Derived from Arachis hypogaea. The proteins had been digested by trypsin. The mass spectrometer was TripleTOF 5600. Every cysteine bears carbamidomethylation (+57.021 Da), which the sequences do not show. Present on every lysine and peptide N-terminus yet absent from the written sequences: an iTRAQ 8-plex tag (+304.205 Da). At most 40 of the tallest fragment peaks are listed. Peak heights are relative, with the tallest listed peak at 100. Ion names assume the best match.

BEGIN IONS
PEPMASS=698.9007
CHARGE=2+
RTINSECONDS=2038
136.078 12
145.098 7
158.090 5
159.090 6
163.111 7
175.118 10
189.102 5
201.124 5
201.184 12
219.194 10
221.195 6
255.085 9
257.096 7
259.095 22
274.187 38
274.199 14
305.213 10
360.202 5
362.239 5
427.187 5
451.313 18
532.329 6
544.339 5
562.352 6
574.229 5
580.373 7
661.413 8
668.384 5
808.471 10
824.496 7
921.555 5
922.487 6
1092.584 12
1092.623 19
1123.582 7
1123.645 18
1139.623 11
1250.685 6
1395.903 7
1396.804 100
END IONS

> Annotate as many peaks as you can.
175.12 [y1 +R], 274.19 [y2 +V], 922.49 [y8], 362.24 [b1 +G], 562.35 [b3 +LS], 661.41 [b4 +V], 808.47 [b5 +F], 921.56 [b6 +I], 1123.65 [b8 +SD], 158.09 [y1-17], 544.34 [b3-18], 1396.80 [prec], 305.21 [tag ion]

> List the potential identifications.
GLSVFISDVR (0.99)

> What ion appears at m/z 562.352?
m/z 562.352 is b3: the first 3 residues (GLS), charge 1+.

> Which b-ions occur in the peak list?
b1, b3, b4, b5, b6 and b8.